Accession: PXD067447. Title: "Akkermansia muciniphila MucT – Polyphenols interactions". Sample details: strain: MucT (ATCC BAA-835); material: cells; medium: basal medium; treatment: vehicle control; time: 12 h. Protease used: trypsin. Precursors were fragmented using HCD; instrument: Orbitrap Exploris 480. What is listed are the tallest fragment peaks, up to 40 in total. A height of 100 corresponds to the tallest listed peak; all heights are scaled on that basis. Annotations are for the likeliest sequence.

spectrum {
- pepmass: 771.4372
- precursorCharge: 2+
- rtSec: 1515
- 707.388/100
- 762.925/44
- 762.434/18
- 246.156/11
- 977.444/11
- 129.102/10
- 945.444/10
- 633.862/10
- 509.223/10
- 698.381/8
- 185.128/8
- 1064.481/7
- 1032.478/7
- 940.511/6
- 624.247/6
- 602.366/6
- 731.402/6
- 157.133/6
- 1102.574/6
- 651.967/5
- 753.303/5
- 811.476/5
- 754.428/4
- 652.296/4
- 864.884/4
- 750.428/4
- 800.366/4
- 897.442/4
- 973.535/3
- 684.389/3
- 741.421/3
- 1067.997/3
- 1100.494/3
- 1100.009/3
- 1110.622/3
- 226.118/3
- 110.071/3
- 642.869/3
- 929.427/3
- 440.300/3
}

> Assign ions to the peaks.
602.37 y5; 731.40 y6; 973.54 y8; 1102.57 y9; 440.30 b4; 811.48 b7; 940.51 b8; 1110.62 b10; 633.86 b11^2+; 698.38 b12^2+; 129.10 y1-18; 762.43 parent-18^2+; 762.93 parent-17^2+

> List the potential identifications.
AVIRELEEAVREK 99%

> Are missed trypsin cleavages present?
2 in total, after R4 and R11.

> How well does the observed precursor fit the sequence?
The error is +1.6 ppm, given a calculated m/z of 771.4359.